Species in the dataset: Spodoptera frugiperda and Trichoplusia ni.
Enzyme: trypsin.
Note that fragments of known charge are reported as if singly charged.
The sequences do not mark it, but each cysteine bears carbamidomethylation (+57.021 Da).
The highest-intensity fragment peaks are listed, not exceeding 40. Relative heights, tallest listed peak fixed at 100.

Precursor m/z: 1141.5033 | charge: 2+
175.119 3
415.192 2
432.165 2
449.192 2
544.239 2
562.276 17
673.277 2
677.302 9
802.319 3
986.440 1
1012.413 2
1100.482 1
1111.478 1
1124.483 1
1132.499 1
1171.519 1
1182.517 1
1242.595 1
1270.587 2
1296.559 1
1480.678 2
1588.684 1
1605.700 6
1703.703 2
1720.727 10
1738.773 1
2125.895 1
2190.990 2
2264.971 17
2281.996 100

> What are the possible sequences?
REEEEEALNAVGYDDIGGCR
P(correct): 99%

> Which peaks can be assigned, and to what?
y_1 175.119 | b_3 415.192 | y_4-NH3 432.165 | y_4 449.192 | b_4 544.239 | y_5 562.276 | b_5 673.277 | y_6 677.302 | b_6 802.319 | b_8 986.440 | y_9 1012.413 | b_9 1100.482 | y_10 1111.478 | precursor-H2O²⁺ 1132.499 | b_10 1171.519 | y_11 1182.517 | a_11 1242.595 | b_11 1270.587 | y_12 1296.559 | y_14 1480.678 | b_14-NH3 1588.684 | b_14 1605.700 | b_15-NH3 1703.703 | b_15 1720.727 | y_16 1738.773 | y_19 2125.895 | precursor 2281.996

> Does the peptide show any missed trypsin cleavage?
The peptide has 1, after R1.

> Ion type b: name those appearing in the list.
b3, b4, b5, b6, b8, b9, b10, b11, b14 and b15.

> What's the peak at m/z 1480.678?
The peak at m/z 1480.678 is assigned to y_14, which represents the last 14 residues (ALNAVGYDDIGGCR), charge 1+.